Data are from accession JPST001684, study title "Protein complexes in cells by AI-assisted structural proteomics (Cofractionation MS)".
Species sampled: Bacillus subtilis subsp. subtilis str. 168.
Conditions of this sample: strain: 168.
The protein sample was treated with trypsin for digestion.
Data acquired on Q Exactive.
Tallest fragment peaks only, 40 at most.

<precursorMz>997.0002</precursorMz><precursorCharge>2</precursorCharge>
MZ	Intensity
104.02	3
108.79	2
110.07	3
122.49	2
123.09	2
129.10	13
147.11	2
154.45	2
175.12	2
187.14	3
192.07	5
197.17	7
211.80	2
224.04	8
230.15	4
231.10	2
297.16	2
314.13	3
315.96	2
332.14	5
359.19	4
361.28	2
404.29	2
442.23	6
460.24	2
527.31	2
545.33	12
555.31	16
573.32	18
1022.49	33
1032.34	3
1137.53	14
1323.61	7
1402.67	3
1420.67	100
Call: KTETIPSVN(deam)GSYLTYYR
ID confidence: secure, 99%
Not ruled out: none found
Modifications: deamidation on N9; Matched intensity: 78%; Bond coverage: 8 of 16; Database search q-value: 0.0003; Organism: Bacillus subtilis; Precursor neutral mass: 1991.986 Da
Peaks accounted for: y_1 = 175.12 | b_2 = 230.15 | int. TE = 231.10 | int. TET-H2O = 314.13 | int. TET = 332.14 | b_3 = 359.19 | b_4-H2O = 442.23 | b_4 = 460.24 | a_5 = 545.33 | b_5-H2O = 555.31 | b_5 = 573.32 | y_8 = 1022.49 | y_9 = 1137.53 | y_11 = 1323.61 | y_12-H2O = 1402.67 | y_12 = 1420.67